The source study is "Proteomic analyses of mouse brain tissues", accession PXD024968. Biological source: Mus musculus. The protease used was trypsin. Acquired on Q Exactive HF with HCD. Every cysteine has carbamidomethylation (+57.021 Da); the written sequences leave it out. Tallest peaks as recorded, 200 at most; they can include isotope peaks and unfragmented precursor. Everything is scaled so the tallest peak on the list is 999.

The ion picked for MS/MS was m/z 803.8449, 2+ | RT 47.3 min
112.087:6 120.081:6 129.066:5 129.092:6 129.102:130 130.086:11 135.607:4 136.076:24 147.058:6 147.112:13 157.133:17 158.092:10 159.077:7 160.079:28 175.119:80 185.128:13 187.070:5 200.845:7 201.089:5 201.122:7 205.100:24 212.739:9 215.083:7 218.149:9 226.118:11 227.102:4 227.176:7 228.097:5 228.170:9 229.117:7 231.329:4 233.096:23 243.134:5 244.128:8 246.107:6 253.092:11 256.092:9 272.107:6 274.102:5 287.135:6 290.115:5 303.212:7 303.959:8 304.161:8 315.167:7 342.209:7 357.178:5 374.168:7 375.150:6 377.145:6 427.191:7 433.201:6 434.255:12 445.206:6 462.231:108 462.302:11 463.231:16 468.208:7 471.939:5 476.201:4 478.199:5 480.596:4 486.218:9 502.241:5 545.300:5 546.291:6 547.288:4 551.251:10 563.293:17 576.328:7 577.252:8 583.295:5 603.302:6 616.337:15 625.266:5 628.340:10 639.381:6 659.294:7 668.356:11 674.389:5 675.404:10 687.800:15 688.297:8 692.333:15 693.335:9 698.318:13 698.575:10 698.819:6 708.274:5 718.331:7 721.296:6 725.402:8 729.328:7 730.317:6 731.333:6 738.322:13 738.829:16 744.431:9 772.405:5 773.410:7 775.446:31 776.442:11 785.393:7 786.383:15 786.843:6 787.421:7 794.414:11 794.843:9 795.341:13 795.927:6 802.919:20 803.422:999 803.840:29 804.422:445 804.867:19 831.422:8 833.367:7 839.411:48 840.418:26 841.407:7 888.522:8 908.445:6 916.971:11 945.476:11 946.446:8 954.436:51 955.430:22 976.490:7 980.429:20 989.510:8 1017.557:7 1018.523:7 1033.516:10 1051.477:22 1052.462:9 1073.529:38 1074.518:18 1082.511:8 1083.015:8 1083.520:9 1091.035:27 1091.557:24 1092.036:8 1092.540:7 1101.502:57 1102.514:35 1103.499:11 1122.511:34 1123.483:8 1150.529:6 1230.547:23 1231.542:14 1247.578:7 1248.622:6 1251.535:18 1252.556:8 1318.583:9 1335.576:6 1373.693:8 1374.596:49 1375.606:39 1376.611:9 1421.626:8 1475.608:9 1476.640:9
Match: MTGSEFDFEEMKR
Confidence: 0.99
Modified residues: none
Molecular formula: C68H103N17O24S2
Calculated mass: 1605.6803 Da
Precursor error: -3.2 ppm
Explained intensity: 20%
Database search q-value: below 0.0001
Observed mass: 1605.675 Da
Interpreted peaks: Imm-R-NH3 at 112.087, Imm-F at 120.081, y1-NH3 at 158.092, y1 at 175.119, a2 at 205.100, b2-H2O at 215.083, internal TGS-H2O at 228.097, b2 at 233.096, internal TGS at 246.107, internal GSE-H2O at 256.092, b3-H2O at 272.107, internal GSE at 274.102, b3 at 290.115, y2 at 303.212, internal TGSE at 375.150, b4 at 377.145, y3 at 434.255, y8 2+ at 551.251, y4 at 563.293, y10 2+ at 659.294, y11 2+ at 687.800, y11 2+ M+1 at 688.297, y5 at 692.333, y5 M+1 at 693.335, b12-NH3 2+ at 708.274, y12-H2O 2+ at 729.328, y12 2+ at 738.322, y12 2+ M+1 at 738.829, parent-H2O 2+ at 794.843, parent-NH3 2+ at 795.341, y6 at 839.411, y6 M+1 at 840.418, y7 at 954.436, y8 at 1101.502, y8 M+1 at 1102.514, y9 at 1230.547, y9 M+1 at 1231.542, y11 at 1374.596, y11 M+1 at 1375.606, y11 M+2 at 1376.611